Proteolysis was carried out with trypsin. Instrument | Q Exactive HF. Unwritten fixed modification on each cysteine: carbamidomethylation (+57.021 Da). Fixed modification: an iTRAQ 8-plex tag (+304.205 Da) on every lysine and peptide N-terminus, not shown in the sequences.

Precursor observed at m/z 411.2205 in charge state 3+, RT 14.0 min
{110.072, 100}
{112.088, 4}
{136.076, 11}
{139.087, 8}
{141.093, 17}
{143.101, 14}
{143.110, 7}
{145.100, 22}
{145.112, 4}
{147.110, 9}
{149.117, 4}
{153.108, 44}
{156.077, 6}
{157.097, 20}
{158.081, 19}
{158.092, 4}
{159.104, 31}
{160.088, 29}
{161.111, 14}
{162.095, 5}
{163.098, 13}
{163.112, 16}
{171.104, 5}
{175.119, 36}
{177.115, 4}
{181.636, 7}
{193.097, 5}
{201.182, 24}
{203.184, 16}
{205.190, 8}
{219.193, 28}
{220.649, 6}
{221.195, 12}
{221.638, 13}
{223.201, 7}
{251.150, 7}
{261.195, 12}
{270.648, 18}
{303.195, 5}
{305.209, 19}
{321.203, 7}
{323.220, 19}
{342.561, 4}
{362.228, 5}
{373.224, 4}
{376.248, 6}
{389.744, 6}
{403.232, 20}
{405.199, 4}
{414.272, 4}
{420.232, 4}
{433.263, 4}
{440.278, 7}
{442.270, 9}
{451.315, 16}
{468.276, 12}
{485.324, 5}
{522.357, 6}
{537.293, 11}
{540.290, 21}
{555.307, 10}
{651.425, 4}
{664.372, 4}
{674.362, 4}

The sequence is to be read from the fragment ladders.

Precursor m/z 411.2205 at 3+ works out to 1230.640 Da neutral mass.

From a start of water plus a proton (19.018), the y ions read from the C-terminal end:
y1 175.119: +156.101 = R
y3 403.232: +228.113 = tentatively D + L/I, or E + V, or M + P, order unknown
y4 540.290: +137.058 = H
The gap from the last y ion to the whole peptide (MH+) is 691.36, which corresponds to a stretch of undetermined residues

b series, reading in from the N-terminus, initial value a proton (1.007):
b1 468.276: +467.269 = Y with the terminal +304.21
b2 555.307: +87.031 = S

Given the precursor mass, the b ion at 555.307 and the y ion at 540.290 break bonds that are 137.06 apart: H

Sequence with mass gaps: YSHH[gap 228.113]R.

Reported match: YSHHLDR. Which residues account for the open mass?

228.113 Da is LD, whose residues add up to 228.111.
Calculated mass 1230.641 Da; observed 1230.640 Da.

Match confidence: 0.95
Peaks accounted for: 110.072 imm H, 112.088 imm R-NH3, 136.076 imm Y, 158.092 y1-NH3, 175.119 y1, 270.648 y4++, 403.232 y3, 440.278 a1, 468.276 b1, 537.293 b2-H2O, 540.290 y4, 555.307 b2, 664.372 a3, 674.362 b3-H2O